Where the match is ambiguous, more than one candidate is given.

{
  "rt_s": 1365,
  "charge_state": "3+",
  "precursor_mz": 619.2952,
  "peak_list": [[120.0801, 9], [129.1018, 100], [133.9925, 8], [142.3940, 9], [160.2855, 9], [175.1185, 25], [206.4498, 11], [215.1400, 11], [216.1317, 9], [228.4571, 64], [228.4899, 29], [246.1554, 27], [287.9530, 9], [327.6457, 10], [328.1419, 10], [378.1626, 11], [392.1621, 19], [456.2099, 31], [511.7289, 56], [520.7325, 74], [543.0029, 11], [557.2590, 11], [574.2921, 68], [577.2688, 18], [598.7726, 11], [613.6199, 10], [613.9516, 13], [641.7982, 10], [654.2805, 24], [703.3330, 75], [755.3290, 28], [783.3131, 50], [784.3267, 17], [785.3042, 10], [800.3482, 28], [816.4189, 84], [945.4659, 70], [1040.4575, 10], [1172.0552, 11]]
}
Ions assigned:
175.1185,y1
246.1554,y2
574.2921,y5
703.3330,y6
816.4189,y7
945.4659,y8
654.2805,b5
327.6457,b5²⁺
783.3131,b6
392.1621,b6²⁺
456.2099,b7²⁺
1040.4575,b8
520.7325,b8²⁺
577.2688,b9²⁺
641.7982,b10²⁺
557.2590,y5-NH3
511.7289,b8-H2O²⁺
613.6199,precursor-NH3³⁺
613.9516,precursor-NH3³⁺ 13C
Putative peptide: HRDMNEKELEAQEAR
Probability: 99%
Runners-up: n/a
Modified residues: none
Molecular formula: C74H122N26O28S
Calculated mass: 1854.8643 Da
Intensity explained: 63%
Bonds covered: 8 of 14
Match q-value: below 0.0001
Observed mass: 1854.864 Da

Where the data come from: Sample: Homo sapiens. Sample details: strain: HEK-293T; material: nuclear extract; extract: mNeonGreen-Trap immunoprecipitation. Protease: trypsin. Fragment spectra were generated by HCD and measured on Orbitrap Exploris 480.